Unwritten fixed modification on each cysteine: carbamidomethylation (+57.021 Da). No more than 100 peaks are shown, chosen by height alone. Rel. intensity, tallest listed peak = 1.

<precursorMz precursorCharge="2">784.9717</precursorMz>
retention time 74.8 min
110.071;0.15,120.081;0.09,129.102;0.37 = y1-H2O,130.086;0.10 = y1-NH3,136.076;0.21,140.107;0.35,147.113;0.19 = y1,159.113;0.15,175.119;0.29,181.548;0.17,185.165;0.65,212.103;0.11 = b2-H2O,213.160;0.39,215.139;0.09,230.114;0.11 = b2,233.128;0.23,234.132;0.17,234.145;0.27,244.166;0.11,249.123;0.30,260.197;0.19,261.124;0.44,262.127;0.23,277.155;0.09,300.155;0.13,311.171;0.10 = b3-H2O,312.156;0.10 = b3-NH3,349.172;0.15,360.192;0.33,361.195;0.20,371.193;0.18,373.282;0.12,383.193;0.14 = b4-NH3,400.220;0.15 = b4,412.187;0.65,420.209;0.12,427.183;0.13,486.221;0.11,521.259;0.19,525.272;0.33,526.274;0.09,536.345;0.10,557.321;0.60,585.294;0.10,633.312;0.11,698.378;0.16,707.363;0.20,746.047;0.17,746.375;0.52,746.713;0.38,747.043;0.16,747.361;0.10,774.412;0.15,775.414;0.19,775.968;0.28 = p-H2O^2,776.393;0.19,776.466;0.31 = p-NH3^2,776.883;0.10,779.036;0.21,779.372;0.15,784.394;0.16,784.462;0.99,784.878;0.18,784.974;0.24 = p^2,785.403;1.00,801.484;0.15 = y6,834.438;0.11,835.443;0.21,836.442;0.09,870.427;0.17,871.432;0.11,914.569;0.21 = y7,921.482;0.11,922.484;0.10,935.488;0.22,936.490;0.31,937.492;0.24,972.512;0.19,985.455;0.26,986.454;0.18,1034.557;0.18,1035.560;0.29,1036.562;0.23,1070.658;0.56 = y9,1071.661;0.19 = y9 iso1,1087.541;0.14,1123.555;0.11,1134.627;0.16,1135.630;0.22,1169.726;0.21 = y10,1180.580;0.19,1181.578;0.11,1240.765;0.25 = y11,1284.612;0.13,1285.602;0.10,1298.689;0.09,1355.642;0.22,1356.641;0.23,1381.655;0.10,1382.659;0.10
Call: QTVAVGVIK(prop)NVEKK
Confidence: likely, 65%
Lower-ranked matches: QTVAVGVIKNVEK(prop)K [unlikely, 20%]
Measured neutral mass: 1567.929 Da

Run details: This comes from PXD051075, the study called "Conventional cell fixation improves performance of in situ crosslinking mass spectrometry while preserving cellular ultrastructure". Species in the dataset: Escherichia coli and Homo sapiens. The sample: strain: A549; material: cells; treatment: no fixation; dose: 1 mM labeling reagent; time: 30 min labeling; medium: Ham's F-12K with 10% FBS. The proteins were cleaved with trypsin. The mass spectrometer used was Orbitrap Eclipse, with HCD as the fragmentation method.